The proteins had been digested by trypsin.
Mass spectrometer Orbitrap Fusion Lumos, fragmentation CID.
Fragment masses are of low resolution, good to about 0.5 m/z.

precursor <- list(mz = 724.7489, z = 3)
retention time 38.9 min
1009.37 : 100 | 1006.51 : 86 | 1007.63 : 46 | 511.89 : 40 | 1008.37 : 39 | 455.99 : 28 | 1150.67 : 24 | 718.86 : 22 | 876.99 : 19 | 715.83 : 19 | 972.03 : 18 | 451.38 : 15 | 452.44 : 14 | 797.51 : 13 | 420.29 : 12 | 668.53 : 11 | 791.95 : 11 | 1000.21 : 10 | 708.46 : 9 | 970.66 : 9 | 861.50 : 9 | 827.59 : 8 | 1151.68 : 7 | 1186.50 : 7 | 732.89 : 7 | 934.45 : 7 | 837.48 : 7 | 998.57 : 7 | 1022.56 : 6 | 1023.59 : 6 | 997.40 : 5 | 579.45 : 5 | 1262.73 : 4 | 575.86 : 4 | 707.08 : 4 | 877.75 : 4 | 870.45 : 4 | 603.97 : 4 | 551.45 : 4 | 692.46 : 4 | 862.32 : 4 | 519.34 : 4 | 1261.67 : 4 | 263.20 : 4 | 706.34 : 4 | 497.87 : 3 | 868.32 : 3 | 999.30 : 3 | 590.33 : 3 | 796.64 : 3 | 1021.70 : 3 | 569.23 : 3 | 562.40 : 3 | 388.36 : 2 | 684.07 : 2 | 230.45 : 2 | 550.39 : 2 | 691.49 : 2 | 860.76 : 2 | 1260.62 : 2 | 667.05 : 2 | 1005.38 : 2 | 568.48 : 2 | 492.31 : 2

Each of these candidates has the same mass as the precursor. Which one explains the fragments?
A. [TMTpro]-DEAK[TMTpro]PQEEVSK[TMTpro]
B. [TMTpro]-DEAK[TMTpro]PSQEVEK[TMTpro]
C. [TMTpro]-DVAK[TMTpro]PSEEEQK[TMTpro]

C, namely [TMTpro]-DVAK[TMTpro]PSEEEQK[TMTpro]. The counts of b and y ions that match are 6 for A, 7 for B and 19 for C.

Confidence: 0.99
Peak labels: 420.29: b1, 451.38: y1, 511.89: b4(2+), 519.34: b2, 575.86: y7(2+), 579.45: y2, 590.33: b3, 603.97: b6(2+), 668.53: b7(2+), 691.49: y3-NH3, 708.46: y3, 718.86: precursor-H2O(3+), 732.89: b8(2+), 791.95: y8(2+), 797.51: b9(2+), 827.59: y9(2+), 837.48: y4, 861.50: b10(2+), 876.99: y10(2+), 1022.56: b4, 1150.67: y7, 1151.68: y7+i